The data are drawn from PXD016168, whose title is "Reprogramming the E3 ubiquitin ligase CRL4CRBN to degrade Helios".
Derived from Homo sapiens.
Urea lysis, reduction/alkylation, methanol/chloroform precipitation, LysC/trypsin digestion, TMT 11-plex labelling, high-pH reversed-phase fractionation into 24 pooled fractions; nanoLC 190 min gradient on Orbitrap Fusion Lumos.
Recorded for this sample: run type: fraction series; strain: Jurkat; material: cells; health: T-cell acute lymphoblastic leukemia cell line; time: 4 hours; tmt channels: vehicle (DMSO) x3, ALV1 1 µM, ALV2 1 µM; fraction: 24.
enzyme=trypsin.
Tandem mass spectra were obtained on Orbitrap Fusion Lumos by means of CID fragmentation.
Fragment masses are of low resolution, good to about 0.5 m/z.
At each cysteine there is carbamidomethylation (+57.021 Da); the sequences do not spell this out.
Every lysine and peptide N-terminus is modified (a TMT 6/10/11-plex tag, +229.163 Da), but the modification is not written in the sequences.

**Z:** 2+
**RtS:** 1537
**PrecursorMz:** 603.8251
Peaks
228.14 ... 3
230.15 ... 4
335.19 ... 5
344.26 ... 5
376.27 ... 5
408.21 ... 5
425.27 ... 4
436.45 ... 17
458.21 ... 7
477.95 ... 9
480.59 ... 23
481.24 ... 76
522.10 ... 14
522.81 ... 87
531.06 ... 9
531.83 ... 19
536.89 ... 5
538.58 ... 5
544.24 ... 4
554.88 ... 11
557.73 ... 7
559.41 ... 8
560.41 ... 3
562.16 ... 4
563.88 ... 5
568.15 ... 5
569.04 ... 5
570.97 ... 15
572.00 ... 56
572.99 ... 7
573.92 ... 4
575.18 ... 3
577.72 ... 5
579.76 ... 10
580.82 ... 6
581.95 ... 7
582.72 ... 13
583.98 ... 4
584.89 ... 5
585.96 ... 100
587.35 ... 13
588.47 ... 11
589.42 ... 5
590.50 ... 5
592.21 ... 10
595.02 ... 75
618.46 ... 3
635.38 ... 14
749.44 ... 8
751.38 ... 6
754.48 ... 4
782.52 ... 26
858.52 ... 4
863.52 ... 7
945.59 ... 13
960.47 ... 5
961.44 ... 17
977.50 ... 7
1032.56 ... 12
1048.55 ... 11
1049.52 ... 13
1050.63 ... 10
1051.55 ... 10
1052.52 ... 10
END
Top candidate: NNNPLYSR - 0.99
Formula: C49[13C]4H84N15[15N]O16
Monoisotopic mass: 1205.6356 Da
Precursor error: +0.1 ppm
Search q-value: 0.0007
Protein: Condensin-2 complex subunit H2 (NCAPH2, Q6IBW4)
Residues: 161-168
Neutral mass: 1205.636 Da
Assignments: 344.26 -> b1, 408.21 -> y3-NH3, 425.27 -> y3, 458.21 -> b2, 544.24 -> a3, 572.00 -> b3, 572.99 -> b3 13C, 595.02 -> precursor-H2O^2+, 618.46 -> y5-NH3, 635.38 -> y5, 749.44 -> y6, 754.48 -> a5, 782.52 -> b5, 863.52 -> y7, 945.59 -> b6, 1032.56 -> b7